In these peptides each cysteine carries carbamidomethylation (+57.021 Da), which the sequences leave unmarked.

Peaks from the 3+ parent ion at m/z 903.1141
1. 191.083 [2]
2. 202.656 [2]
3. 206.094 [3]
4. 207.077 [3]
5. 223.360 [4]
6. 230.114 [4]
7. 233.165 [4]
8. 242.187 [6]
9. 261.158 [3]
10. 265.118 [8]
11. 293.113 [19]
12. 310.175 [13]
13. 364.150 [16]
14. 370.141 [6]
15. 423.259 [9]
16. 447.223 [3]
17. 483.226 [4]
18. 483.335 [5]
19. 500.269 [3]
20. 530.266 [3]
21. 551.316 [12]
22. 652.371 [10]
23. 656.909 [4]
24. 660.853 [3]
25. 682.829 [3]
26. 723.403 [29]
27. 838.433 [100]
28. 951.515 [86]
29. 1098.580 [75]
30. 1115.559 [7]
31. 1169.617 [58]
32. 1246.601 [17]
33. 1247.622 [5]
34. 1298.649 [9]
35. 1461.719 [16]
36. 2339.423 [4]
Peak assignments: 310.175 is y2, 423.259 is y3, 551.316 is y4, 652.371 is y5, 723.403 is y6, 838.433 is y7, 951.515 is y8, 1098.580 is y9, 1169.617 is y10, 1298.649 is y11, 1461.719 is y12, 242.187 is b2, 483.335 is b4, 1115.559 is b10, 1246.601 is b11, 233.165 is b4-H2O 2+, 230.114 is int(TQ), 261.158 is int(FI), 265.118 is int(YE-CO), 293.113 is int(YE), 364.150 is int(YEA), 447.223 is int(AFID)
Rank 1: LKQLSNDTQSMYEAFIDATQLYK
Confidence: 0.99
Lower-ranked matches: n/a
Modified residues: none
Molecular formula: C120H187N29O40S
Matched intensity: 91%
Bonds covered: 14 of 22
Source protein: Zinc-ribbon domain-containing protein (NVIE_022600, A0A060HTV1)
Taxon: Nitrososphaera viennensis
Measured neutral mass: 2706.320 Da
Residues the ladder does not order: L1-K2, Q3-L4, S5-S10, Y22-K23

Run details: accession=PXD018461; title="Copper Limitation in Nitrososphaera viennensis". Taxonomy: Nitrososphaera viennensis EN76. The sample: strain: EN76; material: cells; treatment: copper limitation (TETA chelator); time: 13 days; extract: TRIzol protein extract. Enzymatic digestion was performed using trypsin. Instrument: Q Exactive Plus. The peak lists were processed by MaxQuant, which moves fragments of known charge to their 1+ m/z.